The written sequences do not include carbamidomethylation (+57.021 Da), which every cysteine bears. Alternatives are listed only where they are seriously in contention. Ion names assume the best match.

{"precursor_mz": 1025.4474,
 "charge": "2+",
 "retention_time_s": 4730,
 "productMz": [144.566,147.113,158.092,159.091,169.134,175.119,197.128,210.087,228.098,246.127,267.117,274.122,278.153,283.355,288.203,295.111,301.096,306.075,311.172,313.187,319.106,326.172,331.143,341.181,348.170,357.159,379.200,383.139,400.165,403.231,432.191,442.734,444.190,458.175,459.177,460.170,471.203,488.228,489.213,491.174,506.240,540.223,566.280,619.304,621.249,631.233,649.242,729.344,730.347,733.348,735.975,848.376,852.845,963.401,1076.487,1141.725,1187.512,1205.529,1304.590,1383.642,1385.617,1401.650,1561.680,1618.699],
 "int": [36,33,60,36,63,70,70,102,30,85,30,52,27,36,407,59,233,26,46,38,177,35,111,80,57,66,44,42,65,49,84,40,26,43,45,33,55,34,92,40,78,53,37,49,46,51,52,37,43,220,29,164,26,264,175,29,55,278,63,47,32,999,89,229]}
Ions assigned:
m/z 175.119: y1 +R
m/z 288.203: y2 +L
m/z 403.231: y3 +D
m/z 619.304: y5 +SE
m/z 733.348: y6 +N
m/z 848.376: y7 +D
m/z 963.401: y8 +D
m/z 1076.487: y9 +I
m/z 1205.529: y10 +E
m/z 1304.590: y11 +V
m/z 1401.650: y12 +P
m/z 1561.680: y13 +C
m/z 1618.699: y14 +G
m/z 319.106: b3 +ASC
m/z 432.191: b4 +L
m/z 489.213: b5 +G
m/z 649.242: b6 +C
m/z 158.092: y1-NH3
m/z 1187.512: y10-H2O
m/z 1383.642: y12-H2O
m/z 301.096: b3-H2O
m/z 471.203: b5-H2O
m/z 631.233: b6-H2O
m/z 621.249: a6
m/z 169.134: internal PV-CO
m/z 197.128: internal PV
m/z 246.127: internal CL-CO
m/z 274.122: internal CL
m/z 326.172: internal PVE
m/z 331.143: internal CLG
m/z 357.159: internal CPV
m/z 491.174: internal CLGC
Assignment: ASCLGCPVEIDDNSEDLR
Confidence in the match: 0.99
Monoisotopic mass: 2048.8779 Da
Mass error: +1.1 ppm
Intensity explained: 77%
Residues whose order the peaks leave open: A1-C3, S14-E15

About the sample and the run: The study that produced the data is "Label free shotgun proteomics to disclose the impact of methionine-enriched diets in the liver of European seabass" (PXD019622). Species sampled: Dicentrarchus labrax. Conditions of this sample: material: liver; time: 85 days of feeding. Proteolysis: trypsin. MS/MS acquired on Q Exactive.